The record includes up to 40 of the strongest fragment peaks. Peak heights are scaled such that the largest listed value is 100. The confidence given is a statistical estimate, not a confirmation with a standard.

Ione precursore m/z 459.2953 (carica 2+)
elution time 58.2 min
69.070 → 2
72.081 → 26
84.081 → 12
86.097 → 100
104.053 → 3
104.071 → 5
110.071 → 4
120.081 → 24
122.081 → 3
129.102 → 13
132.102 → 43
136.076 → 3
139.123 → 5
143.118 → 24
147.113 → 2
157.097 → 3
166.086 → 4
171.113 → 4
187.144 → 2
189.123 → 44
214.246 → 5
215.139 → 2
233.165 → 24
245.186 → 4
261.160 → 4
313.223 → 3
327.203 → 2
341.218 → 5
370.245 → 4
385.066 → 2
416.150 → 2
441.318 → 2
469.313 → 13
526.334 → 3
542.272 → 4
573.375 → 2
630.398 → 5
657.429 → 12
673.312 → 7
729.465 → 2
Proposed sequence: FIKAIGVGL, probability 0.99
Modified residues: none
Chemical formula: C45H76N10O10
Calculated mass: 916.5746 Da
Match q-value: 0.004
Protein match: L-aminoadipate-semialdehyde dehydrogenase-phosphopantetheinyl transferase (AASDHPPT, Q9NRN7)
Location: 183-191
Precursor neutral mass: 916.576 Da
Stretches of unproven order: F1-I2, K3-I5
Peak assignments:
69.070 → 2 (unassigned)
72.081 → 26 (immonium V)
84.081 → 12 (immonium K-NH3)
86.097 → 100 (immonium L/I)
104.053 → 3 (unassigned)
104.071 → 5 (unassigned)
110.071 → 4 (unassigned)
120.081 → 24 (immonium F)
122.081 → 3 (unassigned)
129.102 → 13 (int GV-CO)
132.102 → 43 (y1)
136.076 → 3 (unassigned)
139.123 → 5 (unassigned)
143.118 → 24 (unassigned)
147.113 → 2 (unassigned)
157.097 → 3 (int GV)
166.086 → 4 (unassigned)
171.113 → 4 (y2-H2O)
187.144 → 2 (unassigned)
189.123 → 44 (y2)
214.246 → 5 (unassigned)
215.139 → 2 (unassigned)
233.165 → 24 (a2)
245.186 → 4 (unassigned)
261.160 → 4 (b2)
313.223 → 3 (int IKA)
327.203 → 2 (y4-H2O)
341.218 → 5 (int AIGV)
370.245 → 4 (int KAIG)
385.066 → 2 (unassigned)
416.150 → 2 (unassigned)
441.318 → 2 (unassigned)
469.313 → 13 (unassigned)
526.334 → 3 (unassigned)
542.272 → 4 (unassigned)
573.375 → 2 (b5)
630.398 → 5 (b6)
657.429 → 12 (y7)
673.312 → 7 (unassigned)
729.465 → 2 (b7)

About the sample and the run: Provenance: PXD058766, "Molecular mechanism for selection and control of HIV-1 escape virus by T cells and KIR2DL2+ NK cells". The study's record names Homo sapiens and Human immunodeficiency virus 1. Which protease was used? None; the peptides were measured undigested. Measured on Q Exactive HF.